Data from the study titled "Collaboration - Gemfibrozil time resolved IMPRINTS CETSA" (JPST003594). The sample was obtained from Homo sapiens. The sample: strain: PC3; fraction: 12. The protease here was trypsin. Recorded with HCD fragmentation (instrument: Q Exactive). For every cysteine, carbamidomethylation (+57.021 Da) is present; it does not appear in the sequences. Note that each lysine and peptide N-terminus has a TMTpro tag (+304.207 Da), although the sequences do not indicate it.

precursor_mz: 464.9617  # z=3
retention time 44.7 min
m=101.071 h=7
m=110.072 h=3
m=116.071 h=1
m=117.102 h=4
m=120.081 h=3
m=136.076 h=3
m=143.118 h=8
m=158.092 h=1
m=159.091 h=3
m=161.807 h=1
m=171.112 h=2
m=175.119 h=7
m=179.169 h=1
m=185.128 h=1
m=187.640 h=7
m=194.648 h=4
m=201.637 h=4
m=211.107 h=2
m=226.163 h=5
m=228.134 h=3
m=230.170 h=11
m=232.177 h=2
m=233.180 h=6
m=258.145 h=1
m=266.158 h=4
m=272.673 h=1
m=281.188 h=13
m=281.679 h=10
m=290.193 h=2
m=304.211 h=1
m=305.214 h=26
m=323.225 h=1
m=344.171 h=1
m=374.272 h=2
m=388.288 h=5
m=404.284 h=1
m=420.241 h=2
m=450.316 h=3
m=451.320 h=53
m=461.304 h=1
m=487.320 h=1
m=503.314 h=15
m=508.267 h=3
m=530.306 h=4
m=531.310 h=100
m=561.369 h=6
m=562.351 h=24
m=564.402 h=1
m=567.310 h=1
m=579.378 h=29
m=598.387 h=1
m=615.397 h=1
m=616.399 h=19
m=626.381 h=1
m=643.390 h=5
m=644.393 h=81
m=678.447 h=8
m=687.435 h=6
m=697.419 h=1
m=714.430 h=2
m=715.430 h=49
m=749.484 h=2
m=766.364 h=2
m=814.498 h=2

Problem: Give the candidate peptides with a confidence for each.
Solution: PELAVQK
Confidence: 99%
Close rivals: none

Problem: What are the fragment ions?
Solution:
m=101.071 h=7 immonium Q
m=110.072 h=3 ?
m=116.071 h=1 ?
m=117.102 h=4 ?
m=120.081 h=3 ?
m=136.076 h=3 ?
m=143.118 h=8 internal AV-CO
m=158.092 h=1 ?
m=159.091 h=3 ?
m=161.807 h=1 ?
m=171.112 h=2 internal AV
m=175.119 h=7 ?
m=179.169 h=1 ?
m=185.128 h=1 internal LA
m=187.640 h=7 ?
m=194.648 h=4 ?
m=201.637 h=4 ?
m=211.107 h=2 ?
m=226.163 h=5 y1++
m=228.134 h=3 internal VQ
m=230.170 h=11 ?
m=232.177 h=2 ?
m=233.180 h=6 ?
m=258.145 h=1 ?
m=266.158 h=4 ?
m=272.673 h=1 ?
m=281.188 h=13 ?
m=281.679 h=10 y2-NH3++
m=290.193 h=2 y2++
m=304.211 h=1 ?
m=305.214 h=26 intact tag
m=323.225 h=1 ?
m=344.171 h=1 ?
m=374.272 h=2 a1+
m=388.288 h=5 ?
m=404.284 h=1 ?
m=420.241 h=2 ?
m=450.316 h=3 ?
m=451.320 h=53 y1+
m=461.304 h=1 ?
m=487.320 h=1 ?
m=503.314 h=15 a2+
m=508.267 h=3 ?
m=530.306 h=4 ?
m=531.310 h=100 b2+
m=561.369 h=6 y2-H2O+
m=562.351 h=24 y2-NH3+
m=564.402 h=1 ?
m=567.310 h=1 ?
m=579.378 h=29 y2+
m=598.387 h=1 ?
m=615.397 h=1 ?
m=616.399 h=19 a3+
m=626.381 h=1 b3-H2O+
m=643.390 h=5 ?
m=644.393 h=81 b3+
m=678.447 h=8 y3+
m=687.435 h=6 a4+
m=697.419 h=1 b4-H2O+
m=714.430 h=2 ?
m=715.430 h=49 b4+
m=749.484 h=2 y4+
m=766.364 h=2 ?
m=814.498 h=2 b5+

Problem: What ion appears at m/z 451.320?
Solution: The annotation at m/z 451.320 is y1+, which stands for the last residue (K), charge 1+.

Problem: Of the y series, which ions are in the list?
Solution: y1, y2, y3 and y4.

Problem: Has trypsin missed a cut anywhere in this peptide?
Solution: Count: 0.

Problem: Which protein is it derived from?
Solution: 26S proteasome non-ATPase regulatory subunit 7 (PSMD7, P51665), residues 2 to 8.